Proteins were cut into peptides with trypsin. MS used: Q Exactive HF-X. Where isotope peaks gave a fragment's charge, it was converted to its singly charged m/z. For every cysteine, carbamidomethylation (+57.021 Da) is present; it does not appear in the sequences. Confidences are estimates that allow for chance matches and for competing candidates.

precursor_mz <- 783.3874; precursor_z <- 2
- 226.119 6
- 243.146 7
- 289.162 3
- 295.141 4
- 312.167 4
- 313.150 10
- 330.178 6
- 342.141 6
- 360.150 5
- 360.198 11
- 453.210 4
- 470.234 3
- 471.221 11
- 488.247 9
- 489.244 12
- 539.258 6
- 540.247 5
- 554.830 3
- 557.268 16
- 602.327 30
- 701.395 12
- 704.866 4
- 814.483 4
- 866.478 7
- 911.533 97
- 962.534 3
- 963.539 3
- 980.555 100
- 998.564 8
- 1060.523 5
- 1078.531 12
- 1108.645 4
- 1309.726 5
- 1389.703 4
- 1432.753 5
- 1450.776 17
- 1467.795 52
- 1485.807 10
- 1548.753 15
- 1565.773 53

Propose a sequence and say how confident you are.
  SASNKS(+79.97)PLVLEANR, firm, 99%

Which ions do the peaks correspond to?
int. NK 243.146
y2 289.162
int. SNK-H2O 312.167
int. SNK 330.178
b4-H2O 342.141
b4 360.150
y3 360.198
b5-H2O 470.234
b5-NH3 471.221
b5 488.247
y4 489.244
y10-H3PO4++ 554.830
b6-H3PO4 557.268
y5 602.327
y6 701.395
y7 814.483
b9-H3PO4 866.478
y8 911.533
y9-H3PO4 980.555
y9 1078.531
y10-H3PO4 1108.645
y12-H3PO4 1309.726
y12-H2O 1389.703
parent 1565.773

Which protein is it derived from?
Ubiquitin carboxyl-terminal hydrolase BAP1 (BAP1, Q92560), residues 287 to 300.

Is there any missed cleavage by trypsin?
1 skipped, after K5.

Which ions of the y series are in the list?
y2, y3, y4, y5, y6, y7, y8 and y9.